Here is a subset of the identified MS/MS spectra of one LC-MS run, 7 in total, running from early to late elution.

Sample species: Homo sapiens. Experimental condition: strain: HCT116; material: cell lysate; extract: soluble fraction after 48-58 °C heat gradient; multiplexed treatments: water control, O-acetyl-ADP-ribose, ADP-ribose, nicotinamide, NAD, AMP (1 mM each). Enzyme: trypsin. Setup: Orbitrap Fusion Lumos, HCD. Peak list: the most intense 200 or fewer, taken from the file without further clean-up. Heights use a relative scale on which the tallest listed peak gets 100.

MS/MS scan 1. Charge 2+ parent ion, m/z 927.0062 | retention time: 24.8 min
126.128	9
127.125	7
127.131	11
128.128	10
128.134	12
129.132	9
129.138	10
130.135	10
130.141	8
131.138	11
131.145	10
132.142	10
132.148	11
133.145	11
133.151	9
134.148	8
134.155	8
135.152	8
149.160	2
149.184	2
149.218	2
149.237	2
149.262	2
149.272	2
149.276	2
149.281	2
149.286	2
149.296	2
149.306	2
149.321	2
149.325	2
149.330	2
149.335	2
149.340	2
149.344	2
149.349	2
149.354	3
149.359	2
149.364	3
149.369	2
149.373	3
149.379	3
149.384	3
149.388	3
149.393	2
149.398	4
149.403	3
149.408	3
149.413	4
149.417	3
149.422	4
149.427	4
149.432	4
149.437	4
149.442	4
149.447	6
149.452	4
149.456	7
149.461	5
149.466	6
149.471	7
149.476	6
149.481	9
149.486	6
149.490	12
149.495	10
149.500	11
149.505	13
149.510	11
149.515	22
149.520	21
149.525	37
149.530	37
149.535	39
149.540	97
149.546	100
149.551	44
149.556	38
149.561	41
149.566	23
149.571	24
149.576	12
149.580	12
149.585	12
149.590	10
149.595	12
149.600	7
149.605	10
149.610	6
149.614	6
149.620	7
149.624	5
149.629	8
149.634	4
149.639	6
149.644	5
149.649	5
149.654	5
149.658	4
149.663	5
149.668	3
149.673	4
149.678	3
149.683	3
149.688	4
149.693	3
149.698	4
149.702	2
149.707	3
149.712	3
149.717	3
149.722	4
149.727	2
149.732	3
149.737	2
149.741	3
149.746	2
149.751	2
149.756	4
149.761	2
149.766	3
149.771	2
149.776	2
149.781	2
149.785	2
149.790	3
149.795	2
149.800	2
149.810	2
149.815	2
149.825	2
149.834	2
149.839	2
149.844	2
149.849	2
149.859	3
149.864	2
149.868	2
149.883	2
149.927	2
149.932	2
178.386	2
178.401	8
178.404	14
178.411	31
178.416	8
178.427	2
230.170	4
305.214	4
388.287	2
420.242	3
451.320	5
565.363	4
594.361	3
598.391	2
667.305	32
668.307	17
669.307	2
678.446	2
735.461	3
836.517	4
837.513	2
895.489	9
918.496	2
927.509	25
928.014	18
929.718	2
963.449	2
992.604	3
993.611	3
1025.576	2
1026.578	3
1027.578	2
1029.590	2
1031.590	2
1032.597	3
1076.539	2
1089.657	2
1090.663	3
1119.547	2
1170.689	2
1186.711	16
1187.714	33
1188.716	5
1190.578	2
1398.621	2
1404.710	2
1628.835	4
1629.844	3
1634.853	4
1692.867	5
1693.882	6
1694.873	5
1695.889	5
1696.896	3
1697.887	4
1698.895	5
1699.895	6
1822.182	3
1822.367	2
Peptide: [+304.2071]-SC[+57.0215]DPPGVTGLNK[+304.2071]
Posterior probability: 0.90
Mods: a TMTpro tag on the N-terminus, carbamidomethylation on C2 and a TMTpro tag on K12
Species: Homo sapiens
Residues whose order the peaks leave open: S1-D3, G6-V7
Peak identities:
y1: 451.320
y2: 565.363
y3: 678.446
y4: 735.461
y5: 836.517
y7: 992.604
y8: 1089.657
y9: 1186.711
b3: 667.305
p-NH3 2+: 918.496
tag ion: 305.214
reporter: 126.128
reporter: 127.125
reporter: 127.131
reporter: 128.128
reporter: 128.134
reporter: 129.132
reporter: 129.138
reporter: 130.135
reporter: 130.141
reporter: 131.138
reporter: 131.145
reporter: 132.142
reporter: 132.148
reporter: 133.145
reporter: 133.151
reporter: 134.148
reporter: 134.155
reporter: 135.152
b3 isotope: 668.307
b3 2nd isotope: 669.307
y5 isotope: 837.513
y7 isotope: 993.611

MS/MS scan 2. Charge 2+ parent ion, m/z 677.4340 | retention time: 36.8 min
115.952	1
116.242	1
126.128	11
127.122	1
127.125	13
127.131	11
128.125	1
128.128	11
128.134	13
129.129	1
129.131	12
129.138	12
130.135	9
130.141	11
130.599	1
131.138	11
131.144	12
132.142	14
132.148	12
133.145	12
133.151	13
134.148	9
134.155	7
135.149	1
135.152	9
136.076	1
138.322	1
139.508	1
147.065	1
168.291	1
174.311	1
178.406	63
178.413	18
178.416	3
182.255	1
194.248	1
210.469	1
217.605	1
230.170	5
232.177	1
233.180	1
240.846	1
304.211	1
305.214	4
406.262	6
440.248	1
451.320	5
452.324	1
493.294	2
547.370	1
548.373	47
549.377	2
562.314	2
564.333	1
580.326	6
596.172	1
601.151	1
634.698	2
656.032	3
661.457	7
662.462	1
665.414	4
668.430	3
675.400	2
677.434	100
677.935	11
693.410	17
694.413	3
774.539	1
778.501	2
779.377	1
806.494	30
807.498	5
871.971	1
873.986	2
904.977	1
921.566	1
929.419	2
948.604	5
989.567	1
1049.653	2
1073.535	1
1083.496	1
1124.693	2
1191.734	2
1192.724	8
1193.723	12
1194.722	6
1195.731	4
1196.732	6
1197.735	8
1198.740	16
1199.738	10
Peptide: [+304.2071]-TSSLLPK[+304.2071]
Posterior probability: 0.99
Mods: a TMTpro tag on the N-terminus and a TMTpro tag on K7
Residues whose order the peaks leave open: none
Peak identities:
y1: 451.320
y2: 548.373
y3: 661.457
y4: 774.539
y6: 948.604
b1: 406.262
b2: 493.294
b3: 580.326
b4: 693.410
b5: 806.494
b3-H2O: 562.314
b4-H2O: 675.400
a4: 665.414
a5: 778.501
p-H2O 2+: 668.430
p 2+: 677.434
tag ion: 305.214
reporter: 126.128
reporter: 127.122
reporter: 127.125
reporter: 127.131
reporter: 128.125
reporter: 128.128
reporter: 128.134
reporter: 129.129
reporter: 129.131
reporter: 129.138
reporter: 130.135
reporter: 130.141
reporter: 131.138
reporter: 131.144
reporter: 132.142
reporter: 132.148
reporter: 133.145
reporter: 133.151
reporter: 134.148
reporter: 134.155
reporter: 135.149
reporter: 135.152
y1 isotope: 452.324
y2 isotope: 549.377
y3 isotope: 662.462
p 2+ isotope: 677.935
b4 isotope: 694.413
b5 isotope: 807.498

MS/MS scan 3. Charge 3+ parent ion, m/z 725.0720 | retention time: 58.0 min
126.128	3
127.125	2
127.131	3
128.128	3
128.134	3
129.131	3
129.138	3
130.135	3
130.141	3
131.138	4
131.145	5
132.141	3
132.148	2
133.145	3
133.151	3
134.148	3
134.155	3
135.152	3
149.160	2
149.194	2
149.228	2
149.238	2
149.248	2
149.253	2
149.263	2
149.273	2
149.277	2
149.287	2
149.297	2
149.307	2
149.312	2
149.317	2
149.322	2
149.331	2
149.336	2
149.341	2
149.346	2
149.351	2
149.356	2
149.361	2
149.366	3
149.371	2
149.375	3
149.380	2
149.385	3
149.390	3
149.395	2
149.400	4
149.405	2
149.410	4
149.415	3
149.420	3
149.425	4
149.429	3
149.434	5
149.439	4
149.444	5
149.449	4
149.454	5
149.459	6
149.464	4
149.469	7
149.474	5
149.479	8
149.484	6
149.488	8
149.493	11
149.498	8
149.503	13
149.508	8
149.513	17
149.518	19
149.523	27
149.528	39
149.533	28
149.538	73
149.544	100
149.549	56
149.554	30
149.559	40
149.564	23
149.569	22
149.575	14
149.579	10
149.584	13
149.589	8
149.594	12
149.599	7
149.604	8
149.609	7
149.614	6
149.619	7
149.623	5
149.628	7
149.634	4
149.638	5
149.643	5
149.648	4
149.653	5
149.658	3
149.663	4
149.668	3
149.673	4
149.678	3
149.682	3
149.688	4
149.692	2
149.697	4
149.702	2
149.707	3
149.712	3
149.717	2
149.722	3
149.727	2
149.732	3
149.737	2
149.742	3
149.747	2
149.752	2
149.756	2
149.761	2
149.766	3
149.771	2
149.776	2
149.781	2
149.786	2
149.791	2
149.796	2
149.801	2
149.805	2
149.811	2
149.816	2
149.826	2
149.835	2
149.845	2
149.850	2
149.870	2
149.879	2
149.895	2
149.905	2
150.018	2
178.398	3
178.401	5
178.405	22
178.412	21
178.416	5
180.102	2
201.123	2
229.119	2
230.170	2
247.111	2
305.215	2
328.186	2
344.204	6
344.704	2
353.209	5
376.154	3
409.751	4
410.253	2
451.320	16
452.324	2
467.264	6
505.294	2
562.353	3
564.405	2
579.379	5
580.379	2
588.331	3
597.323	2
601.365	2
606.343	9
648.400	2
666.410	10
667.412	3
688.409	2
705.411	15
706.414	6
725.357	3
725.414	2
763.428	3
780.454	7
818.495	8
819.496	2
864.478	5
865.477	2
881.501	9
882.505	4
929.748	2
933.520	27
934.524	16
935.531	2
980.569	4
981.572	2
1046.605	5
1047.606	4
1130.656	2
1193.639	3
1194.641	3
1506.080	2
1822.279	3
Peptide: [+304.2071]-AETVLDLM[+15.9949]VTNSQK[+304.2071]
Posterior probability: 0.90
Mods: a TMTpro tag on the N-terminus, oxidation on M8 and a TMTpro tag on K14
Species: Homo sapiens
Residues whose order the peaks leave open: A1-E2
Peak identities:
y1: 451.320
y2: 579.379
y3: 666.410
y4: 780.454
y5: 881.501
y6: 980.569
b2: 505.294
b3: 606.343
b4: 705.411
b5: 818.495
b6: 933.520
b7: 1046.605
b8: 1193.639
y2-NH3: 562.353
y3-H2O: 648.400
y4-NH3: 763.428
y5-NH3: 864.478
b3-H2O: 588.331
tag ion: 305.215
reporter: 126.128
reporter: 127.125
reporter: 127.131
reporter: 128.128
reporter: 128.134
reporter: 129.131
reporter: 129.138
reporter: 130.135
reporter: 130.141
reporter: 131.138
reporter: 131.145
reporter: 132.141
reporter: 132.148
reporter: 133.145
reporter: 133.151
reporter: 134.148
reporter: 134.155
reporter: 135.152
y1 isotope: 452.324
y2 isotope: 580.379
y3 isotope: 667.412
b4 isotope: 706.414
b5 isotope: 819.496
y5-NH3 isotope: 865.477
y5 isotope: 882.505
b6 isotope: 934.524
b6 2nd isotope: 935.531
y6 isotope: 981.572
b7 isotope: 1047.606
b8 isotope: 1194.641

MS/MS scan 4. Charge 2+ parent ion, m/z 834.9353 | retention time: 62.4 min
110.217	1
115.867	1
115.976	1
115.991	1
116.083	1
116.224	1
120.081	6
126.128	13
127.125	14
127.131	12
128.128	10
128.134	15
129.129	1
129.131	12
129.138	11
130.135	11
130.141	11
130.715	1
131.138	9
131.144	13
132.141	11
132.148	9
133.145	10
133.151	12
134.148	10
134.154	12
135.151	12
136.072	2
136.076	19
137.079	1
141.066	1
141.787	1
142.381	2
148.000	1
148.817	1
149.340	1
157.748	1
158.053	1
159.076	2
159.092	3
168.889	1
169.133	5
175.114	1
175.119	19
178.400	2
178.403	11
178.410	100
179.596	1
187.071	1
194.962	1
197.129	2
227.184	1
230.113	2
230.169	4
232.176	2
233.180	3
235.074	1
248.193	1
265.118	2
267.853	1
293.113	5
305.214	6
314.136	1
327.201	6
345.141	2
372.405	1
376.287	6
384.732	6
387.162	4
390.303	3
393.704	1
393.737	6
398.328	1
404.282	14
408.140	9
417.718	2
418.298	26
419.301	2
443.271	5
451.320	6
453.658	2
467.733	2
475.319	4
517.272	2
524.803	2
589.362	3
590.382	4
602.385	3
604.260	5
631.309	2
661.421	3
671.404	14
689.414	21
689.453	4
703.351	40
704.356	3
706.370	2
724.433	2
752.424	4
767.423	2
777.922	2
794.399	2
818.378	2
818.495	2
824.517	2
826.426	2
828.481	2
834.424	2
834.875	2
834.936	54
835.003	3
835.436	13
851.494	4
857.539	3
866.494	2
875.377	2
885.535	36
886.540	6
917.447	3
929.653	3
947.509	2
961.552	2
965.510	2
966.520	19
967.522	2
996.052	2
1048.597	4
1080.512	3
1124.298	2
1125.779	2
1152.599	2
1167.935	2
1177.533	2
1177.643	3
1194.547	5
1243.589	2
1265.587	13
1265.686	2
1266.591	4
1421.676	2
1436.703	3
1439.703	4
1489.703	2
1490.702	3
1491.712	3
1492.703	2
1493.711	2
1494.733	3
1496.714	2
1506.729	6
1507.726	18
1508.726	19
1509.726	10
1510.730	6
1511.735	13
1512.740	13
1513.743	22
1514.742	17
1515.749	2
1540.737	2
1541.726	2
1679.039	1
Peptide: [+304.2071]-VANYVDWINDR
Posterior probability: 0.99
Mods: a TMTpro tag on the N-terminus
Species: Homo sapiens
Residues whose order the peaks leave open: N9-D10
Peak identities:
y1: 175.119
y4: 517.272
y5: 703.351
y6: 818.378
y7: 917.447
y8: 1080.512
y9: 1194.547
y10: 1265.587
b1: 404.282
b2: 475.319
b3: 589.362
b4: 752.424
b5: 851.494
b6: 966.520
b7: 1152.599
b8: 1265.686
y3-NH3: 387.162
y9-NH3: 1177.533
a1: 376.287
a4: 724.433
p-NH3 2+: 826.426
p 2+: 834.936
imm(Y): 136.076
imm(W): 159.092
tag ion: 305.214
reporter: 126.128
reporter: 127.125
reporter: 127.131
reporter: 128.128
reporter: 128.134
reporter: 129.129
reporter: 129.131
reporter: 129.138
reporter: 130.135
reporter: 130.141
reporter: 131.138
reporter: 131.144
reporter: 132.141
reporter: 132.148
reporter: 133.145
reporter: 133.151
reporter: 134.148
reporter: 134.154
reporter: 135.151
imm(Y) isotope: 137.079
y5 isotope: 704.356
p 2+ isotope: 835.436
b6 isotope: 967.522
y10 isotope: 1266.591

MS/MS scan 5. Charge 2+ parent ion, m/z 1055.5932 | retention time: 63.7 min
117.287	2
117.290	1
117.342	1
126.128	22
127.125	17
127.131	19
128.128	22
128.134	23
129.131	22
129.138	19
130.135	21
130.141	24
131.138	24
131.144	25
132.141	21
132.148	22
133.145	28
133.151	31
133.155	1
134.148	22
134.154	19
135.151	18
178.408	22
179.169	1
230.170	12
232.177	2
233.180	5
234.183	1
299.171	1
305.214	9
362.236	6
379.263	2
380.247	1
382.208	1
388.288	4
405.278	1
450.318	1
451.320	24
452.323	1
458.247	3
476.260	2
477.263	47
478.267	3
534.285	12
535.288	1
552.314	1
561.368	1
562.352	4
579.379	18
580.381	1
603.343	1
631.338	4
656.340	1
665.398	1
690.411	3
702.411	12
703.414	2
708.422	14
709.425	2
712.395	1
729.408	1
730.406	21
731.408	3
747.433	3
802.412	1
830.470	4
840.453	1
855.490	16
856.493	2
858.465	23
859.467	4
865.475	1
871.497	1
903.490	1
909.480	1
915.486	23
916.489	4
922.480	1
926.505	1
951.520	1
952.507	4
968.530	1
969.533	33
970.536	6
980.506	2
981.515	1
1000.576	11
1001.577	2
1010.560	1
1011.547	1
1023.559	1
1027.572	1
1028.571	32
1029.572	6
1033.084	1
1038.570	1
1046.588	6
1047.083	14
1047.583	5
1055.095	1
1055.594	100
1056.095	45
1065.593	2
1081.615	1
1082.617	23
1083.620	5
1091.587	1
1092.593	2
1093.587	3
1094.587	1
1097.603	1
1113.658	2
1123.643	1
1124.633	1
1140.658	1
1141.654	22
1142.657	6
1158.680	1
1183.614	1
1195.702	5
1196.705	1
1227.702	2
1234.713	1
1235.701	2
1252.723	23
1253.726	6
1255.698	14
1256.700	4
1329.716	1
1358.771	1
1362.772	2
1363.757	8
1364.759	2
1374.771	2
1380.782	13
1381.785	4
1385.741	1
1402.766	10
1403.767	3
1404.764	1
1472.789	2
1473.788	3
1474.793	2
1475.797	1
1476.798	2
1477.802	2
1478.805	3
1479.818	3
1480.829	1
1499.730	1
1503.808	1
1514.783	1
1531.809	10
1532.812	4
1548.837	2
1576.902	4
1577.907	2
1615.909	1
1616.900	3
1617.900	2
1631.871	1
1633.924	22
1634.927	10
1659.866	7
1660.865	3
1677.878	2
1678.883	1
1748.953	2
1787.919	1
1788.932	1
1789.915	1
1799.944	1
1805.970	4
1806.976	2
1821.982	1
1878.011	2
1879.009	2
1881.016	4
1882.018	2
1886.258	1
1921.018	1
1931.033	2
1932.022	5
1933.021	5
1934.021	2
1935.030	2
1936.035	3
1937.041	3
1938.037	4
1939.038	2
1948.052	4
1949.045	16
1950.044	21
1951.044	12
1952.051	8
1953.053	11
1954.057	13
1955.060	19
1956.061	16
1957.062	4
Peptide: [+304.2071]-GDGPVQGIINFEQK[+304.2071]
Posterior probability: 0.99
Mods: a TMTpro tag on the N-terminus and a TMTpro tag on K14
Species: Homo sapiens
Residues whose order the peaks leave open: none
Peak identities:
y1: 451.320
y2: 579.379
y3: 708.422
y4: 855.490
y5: 969.533
y6: 1082.617
y7: 1195.702
y8: 1252.723
y9: 1380.782
y11: 1576.902
y12: 1633.924
y13: 1748.953
b1: 362.236
b2: 477.263
b3: 534.285
b4: 631.338
b5: 730.406
b6: 858.465
b7: 915.486
b8: 1028.571
b9: 1141.654
b10: 1255.698
b11: 1402.766
b12: 1531.809
b13: 1659.866
y2-H2O: 561.368
y2-NH3: 562.352
y3-H2O: 690.411
y5-H2O: 951.520
y5-NH3: 952.507
y6-NH3: 1065.593
y8-H2O: 1234.713
y8-NH3: 1235.701
y9-H2O: 1362.772
y9-NH3: 1363.757
y12-H2O: 1615.909
y12-NH3: 1616.900
b5-H2O: 712.395
b6-H2O: 840.453
b8-H2O: 1010.560
b8-NH3: 1011.547
b9-H2O: 1123.643
b11-NH3: 1385.741
b12-NH3: 1514.783
a4: 603.343
a5: 702.411
a6: 830.470
a8: 1000.576
a9: 1113.658
a10: 1227.702
a11: 1374.771
a12: 1503.808
a13: 1631.871
p-H2O 2+: 1046.588
p-NH3 2+: 1047.083
p 2+: 1055.594
QGI internal: 299.171
GPVQ internal: 382.208
tag ion: 305.214
reporter: 126.128
reporter: 127.125
reporter: 127.131
reporter: 128.128
reporter: 128.134
reporter: 129.131
reporter: 129.138
reporter: 130.135
reporter: 130.141
reporter: 131.138
reporter: 131.144
reporter: 132.141
reporter: 132.148
reporter: 133.145
reporter: 133.151
reporter: 133.155
reporter: 134.148
reporter: 134.154
reporter: 135.151
y1 isotope: 452.323
b2 isotope: 478.267
b3 isotope: 535.288
y2 isotope: 580.381
a5 isotope: 703.414
y3 isotope: 709.425
b5 isotope: 731.408
y4 isotope: 856.493
b6 isotope: 859.467
b7 isotope: 916.489
y5 isotope: 970.536
a8 isotope: 1001.577
b8 isotope: 1029.572
p-NH3 2+ isotope: 1047.583
p 2+ isotope: 1056.095
y6 isotope: 1083.620
b9 isotope: 1142.657
y7 isotope: 1196.705
y8 isotope: 1253.726
b10 isotope: 1256.700
y9-NH3 isotope: 1364.759
y9 isotope: 1381.785
b11 isotope: 1403.767
b11 2nd isotope: 1404.764
b12 isotope: 1532.812
y11 isotope: 1577.907
y12-NH3 isotope: 1617.900
y12 isotope: 1634.927
b13 isotope: 1660.865

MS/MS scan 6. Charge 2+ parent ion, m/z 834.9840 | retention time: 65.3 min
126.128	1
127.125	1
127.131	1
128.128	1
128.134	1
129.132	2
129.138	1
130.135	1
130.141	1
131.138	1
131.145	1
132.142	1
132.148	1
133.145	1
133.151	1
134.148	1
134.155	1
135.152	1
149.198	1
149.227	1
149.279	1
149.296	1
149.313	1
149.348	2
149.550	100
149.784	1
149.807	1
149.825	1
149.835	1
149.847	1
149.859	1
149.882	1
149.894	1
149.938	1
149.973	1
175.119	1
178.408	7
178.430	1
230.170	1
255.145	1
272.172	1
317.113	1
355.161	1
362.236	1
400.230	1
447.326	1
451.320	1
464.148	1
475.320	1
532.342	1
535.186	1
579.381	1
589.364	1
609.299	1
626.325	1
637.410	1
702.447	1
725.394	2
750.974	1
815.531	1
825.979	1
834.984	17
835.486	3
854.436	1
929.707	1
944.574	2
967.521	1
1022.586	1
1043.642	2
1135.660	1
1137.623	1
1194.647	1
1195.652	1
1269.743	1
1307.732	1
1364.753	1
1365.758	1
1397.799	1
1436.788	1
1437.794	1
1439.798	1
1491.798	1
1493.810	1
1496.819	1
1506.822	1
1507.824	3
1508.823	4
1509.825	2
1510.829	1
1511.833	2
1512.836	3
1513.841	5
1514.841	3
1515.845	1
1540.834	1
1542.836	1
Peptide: [+304.2071]-GLGGLLEVPEQPR
Posterior probability: 0.90
Mods: a TMTpro tag on the N-terminus
Species: Homo sapiens
Residues whose order the peaks leave open: P9-E10
Peak identities:
y1: 175.119
y2: 272.172
y3: 400.230
y5: 626.325
y6: 725.394
y7: 854.436
y8: 967.521
y10: 1137.623
y11: 1194.647
y12: 1307.732
b1: 362.236
b2: 475.320
b3: 532.342
b4: 589.364
b5: 702.447
b6: 815.531
b7: 944.574
b8: 1043.642
b10: 1269.743
b11: 1397.799
y2-NH3: 255.145
y5-NH3: 609.299
a2: 447.326
p-H2O 2+: 825.979
p 2+: 834.984
reporter: 126.128
reporter: 127.125
reporter: 127.131
reporter: 128.128
reporter: 128.134
reporter: 129.132
reporter: 129.138
reporter: 130.135
reporter: 130.141
reporter: 131.138
reporter: 131.145
reporter: 132.142
reporter: 132.148
reporter: 133.145
reporter: 133.151
reporter: 134.148
reporter: 134.155
reporter: 135.152
p 2+ isotope: 835.486
y11 isotope: 1195.652

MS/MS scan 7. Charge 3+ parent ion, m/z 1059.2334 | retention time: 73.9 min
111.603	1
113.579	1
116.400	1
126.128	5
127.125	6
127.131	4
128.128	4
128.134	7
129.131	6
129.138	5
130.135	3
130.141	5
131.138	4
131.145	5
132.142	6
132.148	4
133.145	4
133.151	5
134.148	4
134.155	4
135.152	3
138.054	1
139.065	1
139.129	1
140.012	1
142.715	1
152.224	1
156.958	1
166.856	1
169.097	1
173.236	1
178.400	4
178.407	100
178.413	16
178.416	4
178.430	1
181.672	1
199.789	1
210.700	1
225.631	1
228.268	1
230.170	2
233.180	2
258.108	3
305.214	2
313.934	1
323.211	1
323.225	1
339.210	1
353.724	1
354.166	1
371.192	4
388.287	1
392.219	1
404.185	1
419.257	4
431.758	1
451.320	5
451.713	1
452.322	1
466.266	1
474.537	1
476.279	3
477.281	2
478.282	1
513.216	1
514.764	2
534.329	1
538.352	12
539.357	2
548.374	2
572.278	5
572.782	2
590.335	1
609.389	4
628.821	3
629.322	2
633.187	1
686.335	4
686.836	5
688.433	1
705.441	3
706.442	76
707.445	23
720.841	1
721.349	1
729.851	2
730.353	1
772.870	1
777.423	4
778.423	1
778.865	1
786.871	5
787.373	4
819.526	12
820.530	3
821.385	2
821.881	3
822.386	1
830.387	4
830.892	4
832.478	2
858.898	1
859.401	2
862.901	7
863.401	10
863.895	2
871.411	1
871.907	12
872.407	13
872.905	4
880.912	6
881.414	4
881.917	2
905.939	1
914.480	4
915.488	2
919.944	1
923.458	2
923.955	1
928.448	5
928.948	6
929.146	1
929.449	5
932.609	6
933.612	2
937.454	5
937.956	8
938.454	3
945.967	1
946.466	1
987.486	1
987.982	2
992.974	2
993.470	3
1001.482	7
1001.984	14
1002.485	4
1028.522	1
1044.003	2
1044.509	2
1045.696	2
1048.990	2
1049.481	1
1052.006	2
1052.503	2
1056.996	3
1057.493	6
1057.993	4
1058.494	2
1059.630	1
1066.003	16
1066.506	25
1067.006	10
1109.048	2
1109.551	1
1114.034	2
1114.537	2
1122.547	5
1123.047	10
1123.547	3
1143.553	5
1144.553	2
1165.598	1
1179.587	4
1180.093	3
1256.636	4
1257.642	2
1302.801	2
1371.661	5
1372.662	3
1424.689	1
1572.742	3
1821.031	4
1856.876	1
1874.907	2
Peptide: [+304.2071]-NGPGFHNDIDSNSTIQEILIPASK[+304.2071]
Posterior probability: 0.99
Mods: a TMTpro tag on the N-terminus and a TMTpro tag on K24
Species: Homo sapiens
Residues whose order the peaks leave open: P3-F5
Peak identities:
y1: 451.320
y2: 538.352
y3: 609.389
y4: 706.442
y4 2+: 353.724
y5: 819.526
y6: 932.609
y7: 1045.696
y9: 1302.801
b1: 419.257
b2: 476.279
b5: 777.423
b6: 914.480
b7: 1028.522
b7 2+: 514.764
b8: 1143.553
b8 2+: 572.278
b9: 1256.636
b9 2+: 628.821
b10: 1371.661
b10 2+: 686.335
b11 2+: 729.851
b12: 1572.742
b12 2+: 786.871
b13 2+: 830.387
b14 2+: 880.912
b15 2+: 937.454
b16 2+: 1001.482
b17 2+: 1066.003
b18 2+: 1122.547
y4-H2O: 688.433
b11-H2O 2+: 720.841
b13-H2O 2+: 821.385
b13-NH3 2+: 821.881
b14-H2O 2+: 871.907
b15-NH3: 1856.876
b15-H2O 2+: 928.448
b16-NH3 2+: 992.974
b17-H2O 2+: 1056.996
b17-NH3 2+: 1057.493
b18-NH3 2+: 1114.034
PA internal: 169.097
QE internal: 258.108
IQE internal: 371.192
tag ion: 305.214
reporter: 126.128
reporter: 127.125
reporter: 127.131
reporter: 128.128
reporter: 128.134
reporter: 129.131
reporter: 129.138
reporter: 130.135
reporter: 130.141
reporter: 131.138
reporter: 131.145
reporter: 132.142
reporter: 132.148
reporter: 133.145
reporter: 133.151
reporter: 134.148
reporter: 134.155
reporter: 135.152
y1 isotope: 452.322
b2 isotope: 477.281
b2 2nd isotope: 478.282
y2 isotope: 539.357
b8 2+ isotope: 572.782
b9 2+ isotope: 629.322
b10 2+ isotope: 686.836
y4 isotope: 707.445
b11-H2O 2+ isotope: 721.349
b11 2+ isotope: 730.353
b5 isotope: 778.423
b12 2+ isotope: 787.373
y5 isotope: 820.530
b13-NH3 2+ isotope: 822.386
b13 2+ isotope: 830.892
b14-H2O 2+ isotope: 872.407
b14-H2O 2+ 2nd isotope: 872.905
b14 2+ isotope: 881.414
b14 2+ 2nd isotope: 881.917
b6 isotope: 915.488
b15-H2O 2+ isotope: 928.948
b15-H2O 2+ 2nd isotope: 929.449
y6 isotope: 933.612
b15 2+ isotope: 937.956
b15 2+ 2nd isotope: 938.454
b16-NH3 2+ isotope: 993.470
b16 2+ isotope: 1001.984
b16 2+ 2nd isotope: 1002.485
b17-NH3 2+ isotope: 1057.993
b17-NH3 2+ 2nd isotope: 1058.494
b17 2+ isotope: 1066.506
b17 2+ 2nd isotope: 1067.006
b18-NH3 2+ isotope: 1114.537
b18 2+ isotope: 1123.047
b18 2+ 2nd isotope: 1123.547
b8 isotope: 1144.553
b9 isotope: 1257.642
b10 isotope: 1372.662